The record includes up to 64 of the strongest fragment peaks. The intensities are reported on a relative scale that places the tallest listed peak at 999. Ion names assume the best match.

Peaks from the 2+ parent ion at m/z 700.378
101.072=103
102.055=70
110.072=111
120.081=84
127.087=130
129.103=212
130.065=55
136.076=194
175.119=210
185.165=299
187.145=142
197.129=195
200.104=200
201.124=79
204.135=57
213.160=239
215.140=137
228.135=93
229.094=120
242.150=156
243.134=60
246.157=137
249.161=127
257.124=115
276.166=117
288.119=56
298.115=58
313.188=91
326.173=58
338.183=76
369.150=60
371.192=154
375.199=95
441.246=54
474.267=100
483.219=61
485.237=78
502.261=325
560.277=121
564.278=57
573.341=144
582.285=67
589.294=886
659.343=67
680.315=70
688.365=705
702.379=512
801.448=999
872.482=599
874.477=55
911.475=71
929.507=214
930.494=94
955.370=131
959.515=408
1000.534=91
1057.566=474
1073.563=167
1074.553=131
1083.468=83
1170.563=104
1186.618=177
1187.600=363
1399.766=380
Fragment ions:
* 175.12 = y(1)
* 276.17 = y(2)
* 502.26 = y(4)
* 589.29 = y(5)
* 688.37 = y(6)
* 801.45 = y(7)
* 872.48 = y(8)
* 959.52 = y(9)
* 1073.56 = y(10)
* 1187.60 = y(11)
* 213.16 = b(2)
* 441.25 = b(4)
* 485.24 = y(4)-NH3
* 1170.56 = y(11)-NH3
* 582.29 = b(6)-NH3
* 185.17 = a(2)
* 228.14 = internal LN
* 229.09 = internal NN
* 102.06 = immonium E
ID: VLNNSALVSPETR [near certain, 99%]
Monoisotopic mass: 1398.7467 Da
Bonds covered: 10 of 12
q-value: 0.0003
Precursor neutral mass: 1398.741 Da

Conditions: The sample originates from Enterobacter cloacae. The study tests whether the membrane-permeabilizing enhancer NV716 lets oxadiazolone (OX) and cyclipostin/cyclophostin (CyC) inhibitors act on Enterobacter cloacae. It identifies their protein targets by click-chemistry activity-based protein profiling. Cultures were treated with alkyne probes iBPyneOX or CyC32yne plus NV716, or DMSO plus NV716 as the control. Biotin-clicked proteins were enriched on streptavidin and compared by label-free quantification. Sample conditions: strain: ATCC 23355; material: cell lysate; extract: streptavidin enrichment of click-labelled proteins. The proteins were cleaved with trypsin. Measurements were performed with Q Exactive Plus as the instrument. Fragment peaks have been charge-reduced to 1+ wherever their charge could be determined.